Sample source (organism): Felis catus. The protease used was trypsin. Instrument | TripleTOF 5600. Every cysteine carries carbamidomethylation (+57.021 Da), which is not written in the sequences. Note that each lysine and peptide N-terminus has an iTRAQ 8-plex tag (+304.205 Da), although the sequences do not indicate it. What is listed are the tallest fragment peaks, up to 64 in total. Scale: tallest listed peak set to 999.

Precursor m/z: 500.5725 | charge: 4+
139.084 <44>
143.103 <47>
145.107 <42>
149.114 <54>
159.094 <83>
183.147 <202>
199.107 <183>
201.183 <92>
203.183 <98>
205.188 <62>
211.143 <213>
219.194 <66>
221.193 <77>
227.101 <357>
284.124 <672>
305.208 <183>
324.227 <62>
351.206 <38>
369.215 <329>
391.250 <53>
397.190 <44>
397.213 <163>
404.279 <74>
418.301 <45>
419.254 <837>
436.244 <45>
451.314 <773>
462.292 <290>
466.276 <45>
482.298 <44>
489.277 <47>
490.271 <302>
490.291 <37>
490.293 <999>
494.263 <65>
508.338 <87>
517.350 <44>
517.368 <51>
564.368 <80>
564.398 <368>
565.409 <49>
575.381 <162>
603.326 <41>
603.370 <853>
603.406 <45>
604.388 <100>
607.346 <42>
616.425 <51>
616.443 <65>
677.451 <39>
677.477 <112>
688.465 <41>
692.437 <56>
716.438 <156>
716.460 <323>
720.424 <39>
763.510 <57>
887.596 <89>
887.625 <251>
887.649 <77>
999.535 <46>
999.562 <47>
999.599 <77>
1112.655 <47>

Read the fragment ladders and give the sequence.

Precursor (4+) at m/z 500.5725: neutral mass 1998.261 Da.

y ladder, read from the C-terminal end, beginning with water plus a proton (19.018):
y1 451.314: +432.296 = K(+304.21)
y2 564.398: +113.084 = L/I
y3 677.477: +113.079 = L/I
y5 887.625: +210.148 = a gap that fits L/I + P (order open)
Whole peptide (MH+) minus the last y ion: 1111.64 = a gap that this step does not resolve

b ladder, starting at 1.007 for a proton, read from the N-terminus:
b1 419.254: +418.247 = N with the terminal +304.21
b2 490.293: +71.039 = A
b3 603.370: +113.077 = L/I
b4 716.460: +113.090 = L/I
b ion 999.562: +283.102 = a gap that this step does not resolve
b ion 1112.655: +113.093 = L/I

Putting the steps together: NALL<gap 283.102>L<gap 210.148>LLK. This is not a full sequence. L is written for L/I.

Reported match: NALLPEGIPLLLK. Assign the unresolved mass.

PEG weighs 283.117, for the gap of 283.102.
PL weighs 210.137, for the gap of 210.148.
Its calculated mass is 1998.270 Da, and the precursor gives 1998.261.

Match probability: 99%
Interpreted peaks:
| m/z | ion |
|---|---|
| 183.15 | int LP-CO |
| 199.11 | int PE-CO |
| 211.14 | int LP |
| 227.10 | int PE |
| 284.12 | int PEG |
| 305.21 | cleaved tag |
| 324.23 | int LLP |
| 419.25 | b1 |
| 451.31 | y1 |
| 462.29 | a2 |
| 490.29 | b2 |
| 564.40 | y2 |
| 575.38 | a3 |
| 603.37 | b3 |
| 677.48 | y3 |
| 688.47 | a4 |
| 716.46 | b4 |
| 887.63 | y5 |
| 999.56 | b7 |
| 1112.66 | b8 |